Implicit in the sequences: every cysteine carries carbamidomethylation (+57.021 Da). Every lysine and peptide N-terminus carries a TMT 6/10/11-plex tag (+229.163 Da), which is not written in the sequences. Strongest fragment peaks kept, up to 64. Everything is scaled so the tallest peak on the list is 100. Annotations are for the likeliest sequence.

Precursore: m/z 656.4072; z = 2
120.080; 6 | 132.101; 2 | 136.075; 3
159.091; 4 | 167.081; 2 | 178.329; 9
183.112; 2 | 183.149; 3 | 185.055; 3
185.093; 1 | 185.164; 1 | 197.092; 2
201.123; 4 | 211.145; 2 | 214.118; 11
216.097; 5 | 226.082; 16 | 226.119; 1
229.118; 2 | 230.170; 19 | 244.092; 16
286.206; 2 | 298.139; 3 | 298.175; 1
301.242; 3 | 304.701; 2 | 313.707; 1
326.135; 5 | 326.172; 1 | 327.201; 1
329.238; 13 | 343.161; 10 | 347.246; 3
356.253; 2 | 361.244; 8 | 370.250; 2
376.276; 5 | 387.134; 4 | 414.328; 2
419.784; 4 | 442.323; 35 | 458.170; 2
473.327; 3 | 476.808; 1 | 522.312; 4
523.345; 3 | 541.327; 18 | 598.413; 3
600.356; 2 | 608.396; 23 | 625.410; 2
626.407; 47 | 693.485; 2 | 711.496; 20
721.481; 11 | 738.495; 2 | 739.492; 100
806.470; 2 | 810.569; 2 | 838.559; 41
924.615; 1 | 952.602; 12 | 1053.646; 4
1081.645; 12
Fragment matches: 132.101 (y1), 167.081 (PS-H2O internal), 183.112 (SI-H2O internal), 183.149 (LP-CO internal), 185.093 (PS internal), 201.123 (SI internal), 211.145 (LP internal), 214.118 (VN internal), 216.097 (NE-CO internal), 226.082 (NE-H2O internal), 229.118 (EV internal), 230.170 (intact tag), 244.092 (NE internal), 298.175 (LPS internal), 301.242 (a1), 327.201 (IVN internal), 329.238 (b1), 343.161 (VNE internal), 414.328 (a2), 442.323 (b2), 598.413 (a4), 608.396 (b4-H2O), 626.407 (b4), 711.496 (a5), 721.481 (b5-H2O), 739.492 (b5), 810.569 (a6), 838.559 (b6), 952.602 (b7), 1053.646 (a8), 1081.645 (b8)
Hits: {"VLPSIVNEVL": 0.99}
Modifications: only the fixed ones; Chemical formula: C58[13C]4H107N12[15N]O17; Mass error: -1.1 ppm; Bonds covered: 8 of 9; Observed mass: 1310.800 Da

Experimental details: Material from Homo sapiens was analysed. Sample details: material: cultured cells. The digesting enzyme was trypsin. The spectra come from Orbitrap Fusion Lumos, and fragmentation was by HCD.